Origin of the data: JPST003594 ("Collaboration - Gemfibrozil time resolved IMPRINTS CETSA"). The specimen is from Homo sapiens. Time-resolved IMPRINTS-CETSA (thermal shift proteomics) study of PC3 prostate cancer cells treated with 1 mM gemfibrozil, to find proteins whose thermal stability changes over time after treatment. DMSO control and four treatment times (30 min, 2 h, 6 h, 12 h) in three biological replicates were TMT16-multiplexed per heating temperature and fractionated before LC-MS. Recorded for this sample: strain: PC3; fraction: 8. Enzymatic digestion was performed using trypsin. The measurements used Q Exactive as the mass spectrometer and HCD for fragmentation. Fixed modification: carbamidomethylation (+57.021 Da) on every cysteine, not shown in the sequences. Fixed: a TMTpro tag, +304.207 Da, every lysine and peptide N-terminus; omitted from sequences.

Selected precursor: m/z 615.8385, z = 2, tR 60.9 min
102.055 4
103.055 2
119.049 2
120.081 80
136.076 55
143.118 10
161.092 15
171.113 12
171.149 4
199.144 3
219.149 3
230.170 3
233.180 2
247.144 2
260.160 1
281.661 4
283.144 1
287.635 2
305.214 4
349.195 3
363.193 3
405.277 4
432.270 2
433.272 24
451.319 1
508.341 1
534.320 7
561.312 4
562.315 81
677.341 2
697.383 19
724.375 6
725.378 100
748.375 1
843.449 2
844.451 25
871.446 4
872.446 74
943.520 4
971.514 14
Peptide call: QEYFVVAA
Reliability: 99%
Monoisotopic mass: 1229.6617 Da
Precursor mass error: +0.6 ppm
Cleavages seen: 6 of 7
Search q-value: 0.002
Measured neutral mass: 1229.662 Da
Peptide ends: one end was not made by the enzyme
Matched peaks:
102.055 4 immonium E
103.055 2 ?
119.049 2 ?
120.081 80 immonium F
136.076 55 immonium Y
143.118 10 int VA-CO
161.092 15 y2
171.113 12 int VA
171.149 4 int VV-CO
199.144 3 int VV
219.149 3 int FV-CO
230.170 3 ?
233.180 2 ?
247.144 2 int FV
260.160 1 y3
281.661 4 ?
283.144 1 ?
287.635 2 ?
305.214 4 cleaved tag
349.195 3 ?
363.193 3 ?
405.277 4 a1
432.270 2 ?
433.272 24 b1
451.319 1 ?
508.341 1 ?
534.320 7 a2
561.312 4 ?
562.315 81 b2
677.341 2 ?
697.383 19 a3
724.375 6 ?
725.378 100 b3
748.375 1 ?
843.449 2 ?
844.451 25 a4
871.446 4 ?
872.446 74 b4
943.520 4 a5
971.514 14 b5